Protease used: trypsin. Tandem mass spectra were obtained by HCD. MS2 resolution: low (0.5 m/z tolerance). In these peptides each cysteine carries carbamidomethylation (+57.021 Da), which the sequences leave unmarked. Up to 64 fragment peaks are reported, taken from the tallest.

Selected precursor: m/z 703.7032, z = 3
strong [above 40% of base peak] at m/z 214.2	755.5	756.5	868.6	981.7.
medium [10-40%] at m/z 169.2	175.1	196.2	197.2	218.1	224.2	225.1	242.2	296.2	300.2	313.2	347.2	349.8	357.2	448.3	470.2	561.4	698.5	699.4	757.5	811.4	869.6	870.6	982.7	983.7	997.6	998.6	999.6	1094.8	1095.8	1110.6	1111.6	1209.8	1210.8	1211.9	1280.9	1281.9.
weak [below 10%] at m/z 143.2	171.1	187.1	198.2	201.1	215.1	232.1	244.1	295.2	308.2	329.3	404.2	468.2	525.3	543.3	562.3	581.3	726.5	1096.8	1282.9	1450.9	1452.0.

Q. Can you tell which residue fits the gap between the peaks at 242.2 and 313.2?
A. Peak-to-peak difference 71.0; matches alanine (A), residue mass 71.0.

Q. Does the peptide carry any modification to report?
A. No, none to report.

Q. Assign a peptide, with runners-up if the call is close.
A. QLACGEGLADLIIGHLCIR, very strong, 99%

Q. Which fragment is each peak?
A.
175.1  y1
214.2  a2
224.2  b2-H2O
242.2  b2
295.2  b3-H2O
296.2  b3-NH3
313.2  b3
349.8  y5^2+
404.2  y10^3+
448.3  y3
543.3  y4-H2O
561.4  y4
562.3  y4 iso1
698.5  y5
699.4  y5 iso1
755.5  y6
756.5  y6 iso1
811.4  b8-H2O
868.6  y7
869.6  y7 iso1
981.7  y8
982.7  y8 iso1
997.6  b10-H2O
998.6  b10-H2O iso1
1094.8  y9
1095.8  y9 iso1
1110.6  b11-H2O
1111.6  b11-H2O iso1
1209.8  y10
1210.8  y10 iso1
1280.9  y11
1450.9  y13

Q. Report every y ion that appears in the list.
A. y1, y3, y4, y5, y6, y7, y8, y9, y10, y11 and y13.

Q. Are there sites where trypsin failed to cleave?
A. None were missed.

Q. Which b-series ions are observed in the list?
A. b2 and b3.